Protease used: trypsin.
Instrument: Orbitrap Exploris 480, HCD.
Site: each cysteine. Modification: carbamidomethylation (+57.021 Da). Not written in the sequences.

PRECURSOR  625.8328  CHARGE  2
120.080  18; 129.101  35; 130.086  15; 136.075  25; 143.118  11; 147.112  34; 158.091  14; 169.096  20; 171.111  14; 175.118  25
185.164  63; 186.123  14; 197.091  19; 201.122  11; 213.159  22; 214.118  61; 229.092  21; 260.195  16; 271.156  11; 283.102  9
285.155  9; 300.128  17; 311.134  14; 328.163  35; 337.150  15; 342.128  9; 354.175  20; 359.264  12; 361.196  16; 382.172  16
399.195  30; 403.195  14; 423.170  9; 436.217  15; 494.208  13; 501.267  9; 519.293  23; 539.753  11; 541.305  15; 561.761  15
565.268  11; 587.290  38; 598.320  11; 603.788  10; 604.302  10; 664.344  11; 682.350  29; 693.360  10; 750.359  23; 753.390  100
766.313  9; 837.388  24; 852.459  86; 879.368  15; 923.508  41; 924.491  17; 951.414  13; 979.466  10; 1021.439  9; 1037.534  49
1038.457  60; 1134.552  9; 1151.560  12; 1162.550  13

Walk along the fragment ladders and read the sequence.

For precursor m/z 625.8328 and charge 2+: neutral mass 1249.651 Da.

y fragments, read from the C-terminus, starting with one water and one proton (19.018):
y1 147.112: +128.094 = K
y2 260.195: +113.083 = L/I
y3 359.264: +99.069 = V
y4 519.293: +160.029 = C(+57.02)
y5 682.350: +163.057 = Y
y6 753.390: +71.040 = A
y7 852.459: +99.069 = V
y9 1037.534: +185.075 = perhaps A + N, or G + Q (order unknown)
Last y -> MH+ (whole peptide): 213.12 = perhaps G + R, or N + V (order unknown)

The b ladder begins at 1.007 (a proton) and is read from the N-terminus:
b2 214.118: +213.111 = perhaps G + R, or N + V (order unknown)
b3 328.163: +114.045 = N
b4 399.195: +71.032 = A

Reading, N- to C-terminus: {213.111}NAVAYCVLK (unresolved stretches are given as masses). Leu and Ile weigh the same, so both are written L.

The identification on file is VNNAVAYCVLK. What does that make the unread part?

213.111 = VN (calculated 213.111)
The whole peptide comes to 1249.649 Da, against 1249.651 measured.

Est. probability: 0.99
Fragment annotation: 147.112 = y1 +K, 260.195 = y2 +L, 359.264 = y3 +V, 519.293 = y4 +C, 682.350 = y5 +Y, 753.390 = y6 +A, 852.459 = y7 +V, 1037.534 = y9 +NA, 214.118 = b2 +VN, 328.163 = b3 +N, 399.195 = b4 +A, 129.101 = y1-H2O, 130.086 = y1-NH3, 1134.552 = y10-NH3, 197.091 = b2-NH3, 311.134 = b3-NH3, 382.172 = b4-NH3, 186.123 = a2, 143.118 = internal AV-CO, 171.111 = internal AV, 185.164 = internal VL-CO, 213.159 = internal VL, 229.092 = internal NN, 285.155 = internal NAV, 300.128 = internal NNA, 423.170 = internal YCV, 136.075 = Imm-Y